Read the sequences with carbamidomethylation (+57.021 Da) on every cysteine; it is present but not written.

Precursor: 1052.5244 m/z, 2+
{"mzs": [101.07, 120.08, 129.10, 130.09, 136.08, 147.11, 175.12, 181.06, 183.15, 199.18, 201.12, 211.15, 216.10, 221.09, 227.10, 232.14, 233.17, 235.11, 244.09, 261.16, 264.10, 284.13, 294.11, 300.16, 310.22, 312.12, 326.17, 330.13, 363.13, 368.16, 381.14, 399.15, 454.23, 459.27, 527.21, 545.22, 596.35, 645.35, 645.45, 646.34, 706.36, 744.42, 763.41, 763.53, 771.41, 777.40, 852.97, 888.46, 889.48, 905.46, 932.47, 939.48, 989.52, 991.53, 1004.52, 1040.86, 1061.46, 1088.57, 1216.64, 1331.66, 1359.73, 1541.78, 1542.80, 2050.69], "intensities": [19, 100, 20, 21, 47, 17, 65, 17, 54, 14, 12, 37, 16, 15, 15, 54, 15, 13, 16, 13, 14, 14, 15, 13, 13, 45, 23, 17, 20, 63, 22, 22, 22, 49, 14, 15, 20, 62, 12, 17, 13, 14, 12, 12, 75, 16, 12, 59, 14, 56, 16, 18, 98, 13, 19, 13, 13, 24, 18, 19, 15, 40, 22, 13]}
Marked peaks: 101.07 -> imm Q; 175.12 -> y1; 232.14 -> y2; 326.17 -> int(PLD); 454.23 -> int(PLDQ); 459.27 -> y4; 545.22 -> b6-H2O; 645.35 -> y5; 744.42 -> y6; 771.41 -> y14++; 888.46 -> y8; 989.52 -> y9; 1088.57 -> y10; 1216.64 -> y11; 1331.66 -> y12; 1541.78 -> y14
Leading candidate: ASSTSQ[+0.9840]PLDQVTGSVWNLGR, probability 0.98
Modifications: deamidation on Q6 | Formula: C89H142N26O33 | Monoisotopic mass: 2103.0233 Da | From protein: Methylmalonyl-CoA epimerase, mitochondrial (MCEE, Q96PE7) | Position in protein: 28-47 | Measured neutral mass: 2103.034 Da | Stretches of unproven order: A1-Q6, P7-L8, G13-S14, N17-L18

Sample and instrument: The sample under study is from Homo sapiens. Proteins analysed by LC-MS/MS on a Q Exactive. Sample conditions: method: Q Exactive, LC-MS/MS. For digestion, trypsin was used. Fragmentation type: HCD.